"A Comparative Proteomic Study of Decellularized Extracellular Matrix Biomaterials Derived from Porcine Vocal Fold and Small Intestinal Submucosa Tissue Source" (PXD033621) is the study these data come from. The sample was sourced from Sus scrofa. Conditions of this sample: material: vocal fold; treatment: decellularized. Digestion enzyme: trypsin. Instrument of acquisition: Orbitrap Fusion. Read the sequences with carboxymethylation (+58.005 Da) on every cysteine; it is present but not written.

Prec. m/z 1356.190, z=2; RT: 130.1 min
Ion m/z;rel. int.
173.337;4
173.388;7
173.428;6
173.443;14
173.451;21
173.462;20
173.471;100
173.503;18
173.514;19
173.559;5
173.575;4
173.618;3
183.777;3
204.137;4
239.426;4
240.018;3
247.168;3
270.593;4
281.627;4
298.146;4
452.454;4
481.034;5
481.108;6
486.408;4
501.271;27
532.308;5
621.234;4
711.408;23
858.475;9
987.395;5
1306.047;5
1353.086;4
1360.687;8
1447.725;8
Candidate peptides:
* LEGFLLGYGSNLSPNQYFPLPAEGK 0.90
Mods: none
Chemical formula: C127H187N29O37
Calculated monoisotopic mass: 2710.3643 Da
Measured neutral mass: 2710.365 Da
Explained peaks: [(204.14, "y2"), (501.27, "y5"), (711.41, "y7"), (858.48, "y8"), (1360.69, "y12"), (1447.73, "y13")]